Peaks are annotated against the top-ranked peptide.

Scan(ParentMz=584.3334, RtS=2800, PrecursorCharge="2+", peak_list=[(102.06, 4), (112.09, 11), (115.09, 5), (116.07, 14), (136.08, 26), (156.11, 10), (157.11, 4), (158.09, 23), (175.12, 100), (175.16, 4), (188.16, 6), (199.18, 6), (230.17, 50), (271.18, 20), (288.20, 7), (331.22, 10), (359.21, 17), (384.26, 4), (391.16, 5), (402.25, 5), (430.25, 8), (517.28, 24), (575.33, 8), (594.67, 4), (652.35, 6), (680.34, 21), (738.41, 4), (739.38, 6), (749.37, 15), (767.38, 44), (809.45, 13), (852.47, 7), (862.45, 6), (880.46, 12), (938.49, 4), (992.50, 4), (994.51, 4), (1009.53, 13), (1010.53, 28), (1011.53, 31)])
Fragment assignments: 102.06: imm E, 112.09: imm R-17, 136.08: imm Y, 157.11: y1-18, 158.09: y1-17, 175.12: y1, 230.17: tag ion, 271.18: y2-17, 288.20: y2, 331.22: a1, 359.21: b1, 384.26: y3-17, 402.25: a2, 430.25: b2, 517.28: b3, 575.33: precursor-18^2, 652.35: a4, 680.34: b4, 738.41: y6, 739.38: a5, 749.37: b5-18, 767.38: b5, 809.45: y7, 852.47: a6, 862.45: b6-18, 880.46: b6
Call: [TMT6plex]-EASYSLIR - 0.99
Elemental formula: C49[13C]4H87N12[15N]O16 | Calculated mass: 1166.6498 Da | Precursor mass error: +2.1 ppm | Explained intensity: 77% | Bonds covered: 7 of 7 | From protein: Heterochromatin protein 1-binding protein 3 (HP1BP3, A0A5F9CYK3) | Residues: 275-282

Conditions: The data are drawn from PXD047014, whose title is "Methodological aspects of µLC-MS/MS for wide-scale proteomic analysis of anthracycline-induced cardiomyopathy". Taxon: Oryctolagus cuniculus. LV myocardium lysed in SDC/urea, TCEP/MMTS, acetone precipitation, Lys-C/trypsin digestion, TMT 10-plex labelling and pooling, high-pH reversed-phase fractionation, microflow (HALO C18, 1 mm) or nanoflow LC on Q Exactive Plus, positive mode MS2. Experimental condition: strain: New Zealand White; material: left ventricular myocardium; tmt channels: daunorubicin-treated and saline control, 3 animals each. Proteolysis was carried out with trypsin. Tandem mass spectra were obtained by HCD.